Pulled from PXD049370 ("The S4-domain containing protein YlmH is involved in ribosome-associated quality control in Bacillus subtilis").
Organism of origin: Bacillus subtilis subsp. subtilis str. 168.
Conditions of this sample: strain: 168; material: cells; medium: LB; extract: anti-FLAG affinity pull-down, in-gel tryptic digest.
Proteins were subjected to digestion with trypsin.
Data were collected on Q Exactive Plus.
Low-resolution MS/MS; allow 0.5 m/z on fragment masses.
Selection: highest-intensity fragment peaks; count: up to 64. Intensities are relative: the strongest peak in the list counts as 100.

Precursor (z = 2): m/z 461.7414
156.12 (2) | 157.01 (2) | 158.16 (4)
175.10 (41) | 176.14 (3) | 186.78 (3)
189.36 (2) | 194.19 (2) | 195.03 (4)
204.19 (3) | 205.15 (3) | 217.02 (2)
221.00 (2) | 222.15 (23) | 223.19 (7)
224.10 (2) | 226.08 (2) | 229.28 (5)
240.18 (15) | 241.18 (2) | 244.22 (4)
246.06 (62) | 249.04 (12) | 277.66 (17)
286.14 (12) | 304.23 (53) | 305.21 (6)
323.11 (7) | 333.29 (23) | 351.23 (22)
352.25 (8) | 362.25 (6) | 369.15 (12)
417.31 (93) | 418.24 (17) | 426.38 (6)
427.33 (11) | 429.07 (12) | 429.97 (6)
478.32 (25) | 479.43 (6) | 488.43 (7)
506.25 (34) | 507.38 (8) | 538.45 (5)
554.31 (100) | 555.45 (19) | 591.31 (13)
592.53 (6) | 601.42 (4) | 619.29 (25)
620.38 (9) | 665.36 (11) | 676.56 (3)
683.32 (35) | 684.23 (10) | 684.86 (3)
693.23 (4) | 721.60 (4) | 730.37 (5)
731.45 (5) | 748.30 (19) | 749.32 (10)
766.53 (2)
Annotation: y1 = 175.10, y2 = 304.23, y3 = 417.31, y4 = 554.31, y4 2+ = 277.66, y5 = 683.32, b2 = 240.18, b3 = 369.15, b4 = 506.25, b5 = 619.29, b6 = 748.30, y1-H2O = 157.01, y1-NH3 = 158.16, y2-H2O = 286.14, y5-H2O = 665.36, y5-H2O 2+ = 333.29, b2-H2O = 222.15, b3-H2O = 351.23, b6-H2O = 730.37, a5 = 591.31, y3 13C = 418.24, b4 13C = 507.38, y4 13C = 555.45, b5 13C = 620.38, y5 13C = 684.23, b6 13C = 749.32
Interpretation: (-17.03)-QKEHIER, probability 0.99
Chemical formula: C39H63N13O13; Calculated mass: 921.4668 Da; Explained intensity: 71%; Backbone bonds with an ion: 5 of 6; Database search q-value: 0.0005; Taxon: Bacillus subtilis; Residues whose order the peaks leave open: Q1-K2